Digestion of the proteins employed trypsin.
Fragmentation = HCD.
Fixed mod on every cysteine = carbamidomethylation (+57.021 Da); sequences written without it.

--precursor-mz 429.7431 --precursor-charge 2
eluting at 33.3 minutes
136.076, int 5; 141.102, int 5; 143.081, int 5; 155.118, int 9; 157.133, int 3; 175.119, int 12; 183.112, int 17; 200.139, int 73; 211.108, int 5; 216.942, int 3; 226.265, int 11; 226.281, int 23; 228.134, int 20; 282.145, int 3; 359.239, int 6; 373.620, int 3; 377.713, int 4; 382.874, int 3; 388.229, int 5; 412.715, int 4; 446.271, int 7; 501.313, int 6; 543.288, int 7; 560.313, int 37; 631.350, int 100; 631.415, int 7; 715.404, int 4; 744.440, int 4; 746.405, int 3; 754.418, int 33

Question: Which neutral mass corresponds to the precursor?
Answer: Mass (neutral) 857.472 Da, computed as (m/z − 1.00728) × 2.

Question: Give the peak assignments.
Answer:
- 175.119: y1 +R
- 359.239: y3 +AL
- 446.271: y4 +S
- 560.313: y5 +N
- 631.350: y6 +A
- 744.440: y7 +L
- 228.134: b2 +NL
- 543.288: y5-NH3
- 211.108: b2-NH3
- 282.145: b3-NH3
- 200.139: a2

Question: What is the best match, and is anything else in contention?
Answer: NLANSALR
Certainty: 99%